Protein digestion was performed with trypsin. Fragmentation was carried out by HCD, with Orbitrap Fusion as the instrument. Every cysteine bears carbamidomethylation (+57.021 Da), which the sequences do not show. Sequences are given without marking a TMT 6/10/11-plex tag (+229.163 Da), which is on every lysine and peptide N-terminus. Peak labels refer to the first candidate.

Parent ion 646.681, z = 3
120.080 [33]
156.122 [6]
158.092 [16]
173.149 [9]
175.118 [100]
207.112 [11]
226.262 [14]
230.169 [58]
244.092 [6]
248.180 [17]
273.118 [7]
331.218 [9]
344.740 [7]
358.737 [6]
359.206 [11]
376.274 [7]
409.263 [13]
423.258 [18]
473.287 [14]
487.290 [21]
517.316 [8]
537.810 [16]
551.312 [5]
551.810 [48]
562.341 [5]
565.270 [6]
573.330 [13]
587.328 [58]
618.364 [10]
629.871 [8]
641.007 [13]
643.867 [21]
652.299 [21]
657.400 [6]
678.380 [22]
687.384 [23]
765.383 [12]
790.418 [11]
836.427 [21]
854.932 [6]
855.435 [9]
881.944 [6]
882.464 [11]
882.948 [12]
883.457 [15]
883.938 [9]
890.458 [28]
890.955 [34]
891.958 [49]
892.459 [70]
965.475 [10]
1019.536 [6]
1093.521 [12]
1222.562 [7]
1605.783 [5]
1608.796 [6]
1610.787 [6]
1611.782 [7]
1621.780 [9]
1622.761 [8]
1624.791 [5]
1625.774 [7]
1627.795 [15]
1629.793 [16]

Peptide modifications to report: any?
Modifications to report: none.

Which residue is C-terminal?
That is arginine (R).

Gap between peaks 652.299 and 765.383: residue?
For a gap of 113.084, the match is leucine or isoleucine (L/I), with residue mass 113.084.

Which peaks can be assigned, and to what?
175.118: y1, 565.270: y4, 652.299: y5, 765.383: y6, 836.427: y7, 965.475: y8, 1093.521: y9, 1222.562: y10, 790.418: y11++, 359.206: b1, 358.737: b2++, 423.258: b3++, 487.290: b4++, 551.810: b5++, 587.328: b6++, 643.867: b7++, 687.384: b8++, 882.464: b11++, 158.092: y1-NH3, 273.118: y2-NH3, 678.380: b8-H2O++, 331.218: a1, 641.007: p-NH3+++, 244.092: int. QD, 120.080: immonium F, 230.169: intact tag

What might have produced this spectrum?
EKEQEAISFQDR [almost certain, 99%]

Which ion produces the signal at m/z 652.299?
Ion y5 is the peak at m/z 652.299: the last 5 residues (SFQDR), charge 1+.

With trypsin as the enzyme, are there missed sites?
1 found, after K2.

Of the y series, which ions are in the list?
y1, y4, y5, y6, y7, y8, y9, y10 and y11.

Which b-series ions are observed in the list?
b1, b2, b3, b4, b5, b6, b7, b8 and b11.